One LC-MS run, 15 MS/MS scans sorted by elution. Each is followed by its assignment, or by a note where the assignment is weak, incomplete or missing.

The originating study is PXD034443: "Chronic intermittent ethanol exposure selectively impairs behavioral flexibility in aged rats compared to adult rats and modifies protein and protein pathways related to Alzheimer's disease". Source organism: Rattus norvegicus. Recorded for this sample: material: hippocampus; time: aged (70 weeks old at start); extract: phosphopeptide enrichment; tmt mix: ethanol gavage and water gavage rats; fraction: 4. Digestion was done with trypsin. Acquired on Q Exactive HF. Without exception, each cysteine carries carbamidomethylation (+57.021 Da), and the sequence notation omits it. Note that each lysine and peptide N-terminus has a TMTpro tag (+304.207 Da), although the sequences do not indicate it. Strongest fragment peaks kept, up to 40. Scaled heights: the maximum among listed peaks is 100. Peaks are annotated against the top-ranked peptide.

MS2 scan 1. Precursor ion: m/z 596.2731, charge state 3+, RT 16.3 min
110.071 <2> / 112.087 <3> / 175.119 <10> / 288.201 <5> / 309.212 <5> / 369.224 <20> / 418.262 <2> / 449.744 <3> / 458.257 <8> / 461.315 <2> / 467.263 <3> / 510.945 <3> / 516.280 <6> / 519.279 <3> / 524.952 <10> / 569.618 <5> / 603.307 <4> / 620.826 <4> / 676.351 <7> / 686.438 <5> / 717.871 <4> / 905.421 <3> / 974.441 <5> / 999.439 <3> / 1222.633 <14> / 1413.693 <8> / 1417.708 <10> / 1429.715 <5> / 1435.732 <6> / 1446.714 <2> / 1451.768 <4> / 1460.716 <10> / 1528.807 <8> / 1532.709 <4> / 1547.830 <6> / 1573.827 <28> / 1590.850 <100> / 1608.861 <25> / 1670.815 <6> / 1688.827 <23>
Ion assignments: 110.071 [imm(H)], 112.087 [imm(R-NH3)], 175.119 [y1], 309.212 [b2++], 369.224 [y3], 458.257 [b6-H3PO4++], 461.315 [b1], 676.351 [y6-H3PO4], 686.438 [b3-H3PO4], 905.421 [y9-H3PO4]
Top candidate: RRS(+79.97)GGDTHS(+79.97)PPR
ID confidence: good
Competing matches: RRS(+79.97)GGDT(+79.97)HSPPR (speculative)

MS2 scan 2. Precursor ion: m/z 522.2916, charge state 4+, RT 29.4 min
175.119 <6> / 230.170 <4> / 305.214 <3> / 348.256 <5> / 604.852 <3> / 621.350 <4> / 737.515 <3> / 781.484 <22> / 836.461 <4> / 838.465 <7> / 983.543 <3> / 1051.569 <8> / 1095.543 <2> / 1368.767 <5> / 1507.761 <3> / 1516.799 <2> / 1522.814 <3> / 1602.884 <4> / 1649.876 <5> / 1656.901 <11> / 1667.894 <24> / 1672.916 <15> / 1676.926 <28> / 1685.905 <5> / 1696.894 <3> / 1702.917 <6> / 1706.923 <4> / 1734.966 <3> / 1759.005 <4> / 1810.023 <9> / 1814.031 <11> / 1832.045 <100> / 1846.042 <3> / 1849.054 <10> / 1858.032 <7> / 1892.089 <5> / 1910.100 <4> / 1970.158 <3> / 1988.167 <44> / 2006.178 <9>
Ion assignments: 175.119 [y1], 305.214 [whole tag], 737.515 [b1], 781.484 [y4], 983.543 [y6], 1814.031 [b9-H3PO4]
Top candidate: KAQS(+79.97)SDSSKR
ID confidence: good

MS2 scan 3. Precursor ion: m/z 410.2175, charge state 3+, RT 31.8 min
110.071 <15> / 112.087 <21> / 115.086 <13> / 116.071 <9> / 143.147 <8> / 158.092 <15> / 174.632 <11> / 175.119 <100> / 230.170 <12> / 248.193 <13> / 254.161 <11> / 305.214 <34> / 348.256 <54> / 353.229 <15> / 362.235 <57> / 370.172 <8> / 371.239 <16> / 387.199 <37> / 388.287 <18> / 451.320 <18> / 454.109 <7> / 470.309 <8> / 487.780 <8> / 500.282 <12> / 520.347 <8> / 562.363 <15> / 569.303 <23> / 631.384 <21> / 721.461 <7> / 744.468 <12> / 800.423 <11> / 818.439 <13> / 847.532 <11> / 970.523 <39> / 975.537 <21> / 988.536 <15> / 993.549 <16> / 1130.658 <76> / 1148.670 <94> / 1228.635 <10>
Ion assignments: 112.087 [imm(R-NH3)], 158.092 [y1-NH3], 175.119 [y1], 305.214 [whole tag], 370.172 [y3-NH3], 387.199 [y3], 500.282 [y4], 562.363 [b2], 569.303 [y5-H3PO4], 631.384 [b3-H3PO4], 744.468 [b4-H3PO4], 1228.635 [precursor]
Top candidate: TRS(+79.97)LPDR
ID confidence: firm

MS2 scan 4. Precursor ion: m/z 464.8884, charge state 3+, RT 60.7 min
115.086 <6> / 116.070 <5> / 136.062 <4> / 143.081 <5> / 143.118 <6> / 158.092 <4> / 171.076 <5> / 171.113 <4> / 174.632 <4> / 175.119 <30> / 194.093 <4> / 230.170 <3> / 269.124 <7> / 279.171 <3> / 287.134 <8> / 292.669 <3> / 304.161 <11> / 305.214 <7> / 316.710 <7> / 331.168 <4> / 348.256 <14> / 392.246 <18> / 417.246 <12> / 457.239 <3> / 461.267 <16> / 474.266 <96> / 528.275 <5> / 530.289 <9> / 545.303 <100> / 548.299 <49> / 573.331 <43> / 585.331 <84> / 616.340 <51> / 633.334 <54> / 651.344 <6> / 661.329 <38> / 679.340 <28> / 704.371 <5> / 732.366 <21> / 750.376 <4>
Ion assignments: 115.086 [AA-CO internal], 143.081 [AA internal], 143.118 [GL-CO internal], 158.092 [y1-NH3], 171.113 [GL internal], 175.119 [y1], 287.134 [y2-NH3], 304.161 [y2], 305.214 [whole tag], 392.246 [b1], 417.246 [y3], 457.239 [y4-NH3], 461.267 [b2-H3PO4], 474.266 [y4], 528.275 [y5-NH3], 545.303 [y5], 548.299 [b3-H3PO4], 616.340 [y6], 679.340 [b4-H3PO4], 750.376 [b5-H3PO4]
Top candidate: SS(+79.97)SMAAGLER
ID confidence: fair
Competing matches: SSS(+79.97)MAAGLER (speculative)

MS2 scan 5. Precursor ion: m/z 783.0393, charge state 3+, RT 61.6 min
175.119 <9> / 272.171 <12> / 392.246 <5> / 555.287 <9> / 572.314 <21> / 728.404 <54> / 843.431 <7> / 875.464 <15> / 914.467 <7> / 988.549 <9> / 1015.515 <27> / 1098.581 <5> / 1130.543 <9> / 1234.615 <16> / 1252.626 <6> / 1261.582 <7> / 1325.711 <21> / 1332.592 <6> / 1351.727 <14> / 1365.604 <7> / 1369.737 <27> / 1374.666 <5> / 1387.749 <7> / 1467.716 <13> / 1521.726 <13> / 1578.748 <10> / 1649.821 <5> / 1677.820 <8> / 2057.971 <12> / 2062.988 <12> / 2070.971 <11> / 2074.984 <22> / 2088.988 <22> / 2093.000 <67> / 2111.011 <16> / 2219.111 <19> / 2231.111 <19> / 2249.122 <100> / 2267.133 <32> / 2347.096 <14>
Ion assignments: 175.119 [y1], 555.287 [y5-NH3], 572.314 [y5], 728.404 [y7], 843.431 [y8], 875.464 [b6-H3PO4], 914.467 [y9], 988.549 [b7-H3PO4], 1015.515 [y10], 1130.543 [y11], 1234.615 [b9-H3PO4], 1261.582 [y12], 1332.592 [b9], 1374.666 [y13], 1521.726 [b12-H3PO4], 1578.748 [b13-H3PO4], 1677.820 [b14-H3PO4], 2347.096 [precursor]
Top candidate: GSNRSS(+79.97)LMDTADGVPVNSR
ID confidence: speculative
Competing matches: GS(+79.97)NRSSLMDTADGVPVNSR (speculative); GSNRS(+79.97)SLMDTADGVPVNSR (speculative)

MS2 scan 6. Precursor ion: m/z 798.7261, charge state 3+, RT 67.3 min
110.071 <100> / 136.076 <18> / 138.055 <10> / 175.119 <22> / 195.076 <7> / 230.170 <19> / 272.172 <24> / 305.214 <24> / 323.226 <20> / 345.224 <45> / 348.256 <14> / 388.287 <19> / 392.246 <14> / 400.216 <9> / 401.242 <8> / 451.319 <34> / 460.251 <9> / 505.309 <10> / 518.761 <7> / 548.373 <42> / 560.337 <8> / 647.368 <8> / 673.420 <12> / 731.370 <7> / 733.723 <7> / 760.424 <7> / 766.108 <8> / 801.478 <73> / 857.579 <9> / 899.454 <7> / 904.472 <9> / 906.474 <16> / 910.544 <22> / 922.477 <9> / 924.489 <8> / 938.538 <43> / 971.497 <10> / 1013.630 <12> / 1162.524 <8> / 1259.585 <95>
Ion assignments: 110.071 [imm(H)], 175.119 [y1], 305.214 [whole tag], 345.224 [y3], 392.246 [b1], 460.251 [y4], 518.761 [b6++], 673.420 [b4-H3PO4], 731.370 [y7], 801.478 [b5-H3PO4], 899.454 [b5], 938.538 [b6-H3PO4], 1162.524 [y11], 1259.585 [y12]
Top candidate: SLS(+79.97)VQHVPSSQEAAEDGIR
ID confidence: good

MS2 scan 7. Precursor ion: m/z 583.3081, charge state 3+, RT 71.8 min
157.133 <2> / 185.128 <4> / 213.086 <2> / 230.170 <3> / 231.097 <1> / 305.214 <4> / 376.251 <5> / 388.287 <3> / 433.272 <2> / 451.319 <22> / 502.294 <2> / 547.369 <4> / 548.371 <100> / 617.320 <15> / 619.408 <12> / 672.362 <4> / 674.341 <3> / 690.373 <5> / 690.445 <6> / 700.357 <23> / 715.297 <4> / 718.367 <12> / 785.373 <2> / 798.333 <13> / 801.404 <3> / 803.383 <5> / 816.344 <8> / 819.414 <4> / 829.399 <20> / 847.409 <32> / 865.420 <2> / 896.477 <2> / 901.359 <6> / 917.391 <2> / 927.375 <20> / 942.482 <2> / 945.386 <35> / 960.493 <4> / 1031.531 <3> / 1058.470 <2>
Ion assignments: 157.133 [LA-CO internal], 185.128 [LA internal], 213.086 [TE-H2O internal], 231.097 [TE internal], 305.214 [whole tag], 376.251 [b1], 433.272 [b2], 451.319 [y1], 502.294 [b3-H3PO4], 548.371 [y2], 617.320 [b4-H3PO4], 619.408 [y3], 690.445 [y4], 715.297 [b4], 718.367 [b5-H3PO4], 798.333 [b5-H2O], 816.344 [b5], 847.409 [b6-H3PO4], 917.391 [a6], 927.375 [b6-H2O], 945.386 [b6], 960.493 [b7-H3PO4], 1031.531 [b8-H3PO4], 1058.470 [b7]
Top candidate: AGS(+79.97)DTELAAPK
ID confidence: firm

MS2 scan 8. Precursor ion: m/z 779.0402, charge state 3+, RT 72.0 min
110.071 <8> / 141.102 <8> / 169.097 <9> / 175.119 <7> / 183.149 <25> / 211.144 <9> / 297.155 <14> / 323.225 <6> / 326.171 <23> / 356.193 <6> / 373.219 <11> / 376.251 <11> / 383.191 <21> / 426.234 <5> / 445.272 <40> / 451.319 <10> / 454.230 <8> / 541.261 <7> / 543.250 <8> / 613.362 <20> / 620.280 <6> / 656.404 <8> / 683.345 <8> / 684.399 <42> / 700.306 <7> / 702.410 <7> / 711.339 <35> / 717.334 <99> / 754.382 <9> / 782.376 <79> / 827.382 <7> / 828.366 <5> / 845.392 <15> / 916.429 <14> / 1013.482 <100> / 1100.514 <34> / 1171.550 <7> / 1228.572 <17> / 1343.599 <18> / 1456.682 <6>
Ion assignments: 141.102 [PA-CO internal], 169.097 [PA internal], 175.119 [y1], 183.149 [PL-CO internal], 211.144 [PL internal], 297.155 [PAQ internal], 326.171 [PLD internal], 356.193 [y3-NH3], 373.219 [y3], 376.251 [b1], 383.191 [PLDG internal], 445.272 [b2-H3PO4], 454.230 [PLDGA internal], 541.261 [PLDGAS internal], 543.250 [b2], 613.362 [b4-H3PO4], 620.280 [y5], 683.345 [a4], 684.399 [b5-H3PO4], 700.306 [y6-NH3], 711.339 [b4], 717.334 [y6], 754.382 [a5], 782.376 [b5], 827.382 [y7-H2O], 828.366 [y7-NH3], 845.392 [y7], 916.429 [y8], 1013.482 [y9], 1100.514 [y10], 1171.550 [y11], 1228.572 [y12], 1343.599 [y13], 1456.682 [y14]
Top candidate: AS(+79.97)PAAPLDGASPAQPSCPTR
ID confidence: firm

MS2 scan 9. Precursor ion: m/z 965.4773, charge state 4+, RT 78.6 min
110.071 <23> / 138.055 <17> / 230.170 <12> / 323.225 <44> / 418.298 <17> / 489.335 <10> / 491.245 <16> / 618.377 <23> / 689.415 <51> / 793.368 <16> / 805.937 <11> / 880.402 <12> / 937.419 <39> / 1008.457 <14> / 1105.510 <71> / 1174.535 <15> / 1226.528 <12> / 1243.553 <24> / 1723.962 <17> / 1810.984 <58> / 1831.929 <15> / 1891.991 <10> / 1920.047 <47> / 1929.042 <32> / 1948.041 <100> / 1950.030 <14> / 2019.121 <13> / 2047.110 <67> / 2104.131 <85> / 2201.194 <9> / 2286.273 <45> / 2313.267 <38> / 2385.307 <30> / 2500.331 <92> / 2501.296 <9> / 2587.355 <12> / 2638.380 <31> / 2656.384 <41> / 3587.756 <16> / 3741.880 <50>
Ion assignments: 110.071 [imm(H)], 418.298 [b1], 489.335 [b2], 618.377 [b3], 689.415 [b4]
Top candidate: LAEAPS(+79.97)CSVSISHVGPIADSSPAGSSSQSQEK
ID confidence: speculative
Competing matches: LAEAPSCSVSISHVGPIADSSPAGSSSQS(+79.97)QEK (speculative); LAEAPSCS(+79.97)VSISHVGPIADSSPAGSSSQSQEK (speculative); LAEAPSCSVSISHVGPIADSS(+79.97)PAGSSSQSQEK (speculative)

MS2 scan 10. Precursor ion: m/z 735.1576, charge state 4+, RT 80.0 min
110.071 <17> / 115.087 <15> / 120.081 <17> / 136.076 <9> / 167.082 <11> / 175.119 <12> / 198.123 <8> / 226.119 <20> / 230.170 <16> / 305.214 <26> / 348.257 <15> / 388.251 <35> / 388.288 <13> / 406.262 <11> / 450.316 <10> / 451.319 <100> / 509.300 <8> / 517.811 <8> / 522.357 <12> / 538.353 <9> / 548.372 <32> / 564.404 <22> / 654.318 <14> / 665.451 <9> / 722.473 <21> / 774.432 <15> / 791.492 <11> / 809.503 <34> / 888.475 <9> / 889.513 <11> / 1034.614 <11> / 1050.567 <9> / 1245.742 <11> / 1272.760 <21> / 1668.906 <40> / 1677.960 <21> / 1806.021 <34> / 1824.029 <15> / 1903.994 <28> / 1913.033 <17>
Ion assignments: 198.123 [PQ-CO internal], 226.119 [PQ internal], 305.214 [whole tag], 451.319 [y1], 509.300 [y7-NH3++], 517.811 [y7++], 564.404 [y2], 654.318 [b3], 665.451 [y3], 722.473 [y4], 791.492 [y5-H2O], 809.503 [y5], 888.475 [b13++], 1034.614 [y7], 1677.960 [b13-H3PO4], 1806.021 [b14-H3PO4], 1903.994 [b14]
Top candidate: T(+79.97)PALSPQRPLTTQQPQSGTLK
ID confidence: tentative
Competing matches: TPALS(+79.97)PQRPLTTQQPQSGTLK (speculative)

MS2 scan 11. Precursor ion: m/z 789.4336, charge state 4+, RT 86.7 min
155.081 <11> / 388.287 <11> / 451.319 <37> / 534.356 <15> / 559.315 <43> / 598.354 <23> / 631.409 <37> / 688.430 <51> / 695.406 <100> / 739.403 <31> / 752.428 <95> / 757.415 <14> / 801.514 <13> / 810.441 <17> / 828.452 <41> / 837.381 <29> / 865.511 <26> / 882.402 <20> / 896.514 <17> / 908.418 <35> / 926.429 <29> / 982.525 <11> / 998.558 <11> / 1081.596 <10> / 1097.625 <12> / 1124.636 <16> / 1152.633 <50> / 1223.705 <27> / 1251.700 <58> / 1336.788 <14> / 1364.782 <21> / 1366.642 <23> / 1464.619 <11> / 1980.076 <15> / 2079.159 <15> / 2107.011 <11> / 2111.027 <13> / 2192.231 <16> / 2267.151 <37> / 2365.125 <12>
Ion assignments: 155.081 [PG internal], 451.319 [y1], 534.356 [y2-CH4SO], 559.315 [b3-H3PO4], 598.354 [y2], 631.409 [y3-CH4SO], 688.430 [y4-CH4SO], 695.406 [y3], 752.428 [y4], 757.415 [b5-H3PO4], 801.514 [y5-CH4SO], 828.452 [b6-H3PO4], 837.381 [b5-H2O], 865.511 [y5], 896.514 [PGPPKD internal], 908.418 [b6-H2O], 926.429 [b6], 982.525 [b8-H3PO4], 1980.076 [b15-H3PO4], 2079.159 [b16-H3PO4], 2192.231 [b17-H3PO4]
Top candidate: GQS(+79.97)PTAPGPPKDQGAVLLGPM(+15.99)K
ID confidence: firm

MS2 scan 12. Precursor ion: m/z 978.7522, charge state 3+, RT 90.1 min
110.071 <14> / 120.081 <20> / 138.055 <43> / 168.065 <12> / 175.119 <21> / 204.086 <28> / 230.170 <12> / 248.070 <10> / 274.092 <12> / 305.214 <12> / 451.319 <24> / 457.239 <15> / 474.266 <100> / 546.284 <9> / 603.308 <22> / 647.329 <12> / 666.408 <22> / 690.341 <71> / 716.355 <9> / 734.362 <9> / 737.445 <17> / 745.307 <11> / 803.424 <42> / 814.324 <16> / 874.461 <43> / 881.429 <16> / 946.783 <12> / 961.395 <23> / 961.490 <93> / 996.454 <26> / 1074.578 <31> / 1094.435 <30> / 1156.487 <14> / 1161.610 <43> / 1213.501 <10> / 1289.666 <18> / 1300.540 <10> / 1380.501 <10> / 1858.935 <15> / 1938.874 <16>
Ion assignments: 120.081 [imm(F)], 175.119 [y1], 248.070 [SC internal], 305.214 [whole tag], 457.239 [y4-NH3], 474.266 [y4], 546.284 [b3-H3PO4], 603.308 [y5], 647.329 [b4-H3PO4], 690.341 [y6], 734.362 [b5-H3PO4], 745.307 [b4], 803.424 [y7], 814.324 [b5-H2O], 874.461 [y8], 881.429 [b6-H3PO4], 961.395 [b6-H2O], 961.490 [y9], 996.454 [b7-H3PO4], 1074.578 [y10], 1094.435 [b7], 1156.487 [b8-H3PO4], 1161.610 [y11], 1213.501 [b9-H3PO4], 1289.666 [y12], 1300.540 [b10-H3PO4], 1380.501 [b10-H2O]
Top candidate: GS(+79.97)DTSFDCGSSCQSLSALSEPTTR
ID confidence: good
Competing matches: GSDT(+79.97)SFDCGSSCQSLSALSEPTTR (speculative)

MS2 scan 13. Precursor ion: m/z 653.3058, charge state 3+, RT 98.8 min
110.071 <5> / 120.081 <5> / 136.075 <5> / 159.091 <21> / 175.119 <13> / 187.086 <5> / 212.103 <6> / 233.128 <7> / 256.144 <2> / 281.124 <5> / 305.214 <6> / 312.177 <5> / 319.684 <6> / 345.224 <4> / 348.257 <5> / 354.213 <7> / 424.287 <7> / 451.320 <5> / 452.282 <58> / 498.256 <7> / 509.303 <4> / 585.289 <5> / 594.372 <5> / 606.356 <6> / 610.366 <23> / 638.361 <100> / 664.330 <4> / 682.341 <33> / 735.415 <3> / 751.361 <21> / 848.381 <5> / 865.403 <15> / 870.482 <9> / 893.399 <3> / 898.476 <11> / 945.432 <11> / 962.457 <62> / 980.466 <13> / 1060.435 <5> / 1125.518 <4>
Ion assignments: 110.071 [imm(H)], 120.081 [imm(F)], 136.075 [imm(Y)], 159.091 [imm(W)], 175.119 [y1], 212.103 [PN internal], 305.214 [whole tag], 312.177 [y2], 424.287 [a1], 452.282 [b1], 498.256 [y3], 585.289 [y4], 610.366 [a2], 638.361 [b2], 664.330 [y5-H2O], 682.341 [y5], 735.415 [b3], 751.361 [y6-H3PO4], 865.403 [y7-H3PO4], 870.482 [a4], 898.476 [b4], 962.457 [y8-H3PO4], 1060.435 [y8], 1125.518 [y9-H3PO4]
Top candidate: FWPYPNS(+79.97)PSWHR
ID confidence: firm

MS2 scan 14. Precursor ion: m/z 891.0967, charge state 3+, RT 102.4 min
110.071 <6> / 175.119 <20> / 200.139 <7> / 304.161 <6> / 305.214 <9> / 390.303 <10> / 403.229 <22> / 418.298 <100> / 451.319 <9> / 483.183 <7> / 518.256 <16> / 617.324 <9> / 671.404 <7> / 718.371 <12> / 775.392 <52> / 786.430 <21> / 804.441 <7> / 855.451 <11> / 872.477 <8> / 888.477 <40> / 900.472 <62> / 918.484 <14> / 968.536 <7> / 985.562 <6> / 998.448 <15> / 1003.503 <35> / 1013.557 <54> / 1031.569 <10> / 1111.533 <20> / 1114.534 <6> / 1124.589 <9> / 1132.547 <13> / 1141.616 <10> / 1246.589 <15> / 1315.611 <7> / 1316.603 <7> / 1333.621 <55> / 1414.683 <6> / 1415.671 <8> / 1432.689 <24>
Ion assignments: 175.119 [y1], 304.161 [y2], 305.214 [whole tag], 390.303 [a1], 403.229 [y3], 418.298 [b1], 518.256 [y4], 617.324 [y5], 671.404 [b4-H3PO4], 718.371 [y6], 775.392 [y7], 786.430 [b5-H3PO4], 888.477 [y8], 900.472 [b6-H3PO4], 998.448 [b6], 1003.503 [y9], 1013.557 [b7-H3PO4], 1111.533 [b7], 1114.534 [y10-H2O], 1132.547 [y10], 1141.616 [b8-H3PO4], 1246.589 [y11], 1315.611 [y12-H2O], 1316.603 [y12-NH3], 1333.621 [y12], 1414.683 [y13-H2O], 1415.671 [y13-NH3], 1432.689 [y13]
Top candidate: LPSS(+79.97)DNLQVSNEDLGTVDVER
ID confidence: tentative
Competing matches: LPS(+79.97)SDNLQVSNEDLGTVDVER (tentative)

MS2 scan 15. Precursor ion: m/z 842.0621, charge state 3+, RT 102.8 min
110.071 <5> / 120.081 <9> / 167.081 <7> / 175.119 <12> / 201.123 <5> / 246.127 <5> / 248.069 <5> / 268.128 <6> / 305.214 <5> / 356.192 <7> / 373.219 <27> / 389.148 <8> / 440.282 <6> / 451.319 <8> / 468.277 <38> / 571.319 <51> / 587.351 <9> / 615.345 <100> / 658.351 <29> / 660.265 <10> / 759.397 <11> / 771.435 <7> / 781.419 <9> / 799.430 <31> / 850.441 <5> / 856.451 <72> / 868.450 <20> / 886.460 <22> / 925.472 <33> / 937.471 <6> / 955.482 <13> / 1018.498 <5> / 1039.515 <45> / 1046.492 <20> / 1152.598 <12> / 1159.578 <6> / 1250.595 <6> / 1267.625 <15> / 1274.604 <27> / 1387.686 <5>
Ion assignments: 120.081 [imm(F)], 175.119 [y1], 248.069 [SC internal], 305.214 [whole tag], 356.192 [y3-NH3], 373.219 [y3], 389.148 [CLD internal], 440.282 [a1], 468.277 [b1], 571.319 [y5], 587.351 [a2], 615.345 [b2], 658.351 [y6], 660.265 [PSSCLD internal], 759.397 [y7], 771.435 [a4], 781.419 [b4-H2O], 799.430 [b4], 856.451 [y8], 868.450 [b5-H2O], 886.460 [b5], 925.472 [y9-H3PO4], 1018.498 [a6], 1039.515 [y10-H3PO4], 1046.492 [b6], 1152.598 [y11-H3PO4], 1159.578 [b7], 1267.625 [y12-H3PO4], 1274.604 [b8], 1387.686 [b9]
Top candidate: YFPSSCLDLNS(+79.97)PTSPTPTR
ID confidence: firm